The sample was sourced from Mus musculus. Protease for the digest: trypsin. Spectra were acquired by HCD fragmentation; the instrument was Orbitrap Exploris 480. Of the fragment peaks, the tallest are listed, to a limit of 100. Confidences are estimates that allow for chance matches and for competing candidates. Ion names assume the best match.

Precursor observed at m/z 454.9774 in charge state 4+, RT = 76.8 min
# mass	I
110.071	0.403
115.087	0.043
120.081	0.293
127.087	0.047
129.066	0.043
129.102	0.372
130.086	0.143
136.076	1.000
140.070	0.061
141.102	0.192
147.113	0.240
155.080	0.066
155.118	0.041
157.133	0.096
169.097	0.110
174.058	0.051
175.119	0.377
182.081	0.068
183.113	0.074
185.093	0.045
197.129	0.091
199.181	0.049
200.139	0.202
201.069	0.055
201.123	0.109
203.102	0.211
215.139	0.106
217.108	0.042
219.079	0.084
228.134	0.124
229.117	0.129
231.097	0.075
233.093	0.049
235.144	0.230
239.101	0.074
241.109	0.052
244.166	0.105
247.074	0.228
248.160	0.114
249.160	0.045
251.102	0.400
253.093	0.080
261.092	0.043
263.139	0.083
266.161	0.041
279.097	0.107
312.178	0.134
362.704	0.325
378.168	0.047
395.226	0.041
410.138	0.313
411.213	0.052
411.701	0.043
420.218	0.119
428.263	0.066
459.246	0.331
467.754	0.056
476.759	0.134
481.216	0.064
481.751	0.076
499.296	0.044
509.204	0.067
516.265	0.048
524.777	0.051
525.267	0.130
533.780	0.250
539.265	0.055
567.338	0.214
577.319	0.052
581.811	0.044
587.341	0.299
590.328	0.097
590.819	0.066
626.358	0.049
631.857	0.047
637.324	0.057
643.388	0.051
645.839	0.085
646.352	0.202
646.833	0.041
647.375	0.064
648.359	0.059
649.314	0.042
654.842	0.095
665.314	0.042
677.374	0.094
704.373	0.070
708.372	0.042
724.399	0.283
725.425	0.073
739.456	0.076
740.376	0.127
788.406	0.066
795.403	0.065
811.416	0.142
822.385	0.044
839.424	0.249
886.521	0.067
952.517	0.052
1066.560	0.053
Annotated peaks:
175.119  y(1)
312.178  y(2)
459.246  y(3)
587.341  y(4)
724.399  y(5)
362.704  y(5)^2+
839.424  y(6)
420.218  y(6)^2+
952.517  y(7)
476.759  y(7)^2+
1066.560  y(8)
533.780  y(8)^2+
590.328  y(9)^2+
654.842  y(10)^2+
704.373  y(11)^2+
247.074  b(2)
410.138  b(3)
509.204  b(4)
411.213  y(6)-H2O^2+
411.701  y(6)-NH3^2+
467.754  y(7)-H2O^2+
524.777  y(8)-H2O^2+
525.267  y(8)-NH3^2+
581.811  y(9)-NH3^2+
645.839  y(10)-H2O^2+
219.079  a(2)
200.139  internal-IN-CO
201.123  internal-VE-CO
228.134  internal-IN
229.117  internal-VE
235.144  internal-YV-CO
251.102  internal-DY-CO
253.093  internal-DH
263.139  internal-YV
266.161  internal-HK
279.097  internal-DY
378.168  internal-DYV
110.071  imm. H
120.081  imm. F
136.076  imm. Y
Best match: MDYVEINIDHKFHR
Confidence: probable
Modifications: none
Elemental formula: C81H121N23O23S
Calculated monoisotopic mass: 1815.8726 Da
Precursor error: +4.3 ppm
Intensity explained: 59%
Backbone bonds with an ion: 12 of 13
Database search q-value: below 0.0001
Source protein: Vigilin (Hdlbp, Q8VDJ3)
Organism: Mus musculus
Neutral mass: 1815.880 Da